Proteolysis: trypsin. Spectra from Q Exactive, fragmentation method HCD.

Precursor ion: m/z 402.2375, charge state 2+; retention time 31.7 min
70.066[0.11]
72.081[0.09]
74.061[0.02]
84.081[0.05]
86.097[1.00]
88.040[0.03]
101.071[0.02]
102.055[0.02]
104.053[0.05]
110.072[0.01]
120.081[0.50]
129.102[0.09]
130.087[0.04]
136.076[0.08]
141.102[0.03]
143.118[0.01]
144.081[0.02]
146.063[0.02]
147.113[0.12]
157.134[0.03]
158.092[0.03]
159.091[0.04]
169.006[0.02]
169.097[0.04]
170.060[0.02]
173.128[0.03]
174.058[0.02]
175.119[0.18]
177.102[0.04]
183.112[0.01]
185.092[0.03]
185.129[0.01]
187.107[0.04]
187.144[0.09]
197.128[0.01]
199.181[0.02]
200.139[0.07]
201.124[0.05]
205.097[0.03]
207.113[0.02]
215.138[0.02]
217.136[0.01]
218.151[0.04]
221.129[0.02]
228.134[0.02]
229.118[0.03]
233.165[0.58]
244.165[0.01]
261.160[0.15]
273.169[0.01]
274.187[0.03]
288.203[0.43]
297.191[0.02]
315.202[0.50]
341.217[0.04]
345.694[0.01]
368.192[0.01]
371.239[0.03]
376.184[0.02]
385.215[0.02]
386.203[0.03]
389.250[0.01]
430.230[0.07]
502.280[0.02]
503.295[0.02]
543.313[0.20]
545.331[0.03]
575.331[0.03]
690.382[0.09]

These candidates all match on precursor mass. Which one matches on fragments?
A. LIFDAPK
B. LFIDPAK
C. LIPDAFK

Choice B, LFIDPAK.

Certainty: high
Ions assigned: 147.11 (y1); 218.15 (y2); 315.20 (y3); 430.23 (y4); 543.31 (y5); 690.38 (y6); 345.69 (y6++); 261.16 (b2); 129.10 (y1-H2O); 130.09 (y1-NH3); 200.14 (y2-H2O); 201.12 (y2-NH3); 297.19 (y3-H2O); 233.17 (a2); 141.10 (internal PA-CO); 169.10 (internal PA); 229.12 (internal ID); 376.18 (internal FID); 70.07 (imm P); 84.08 (imm K-NH3); 86.10 (imm L/I); 88.04 (imm D); 120.08 (imm F)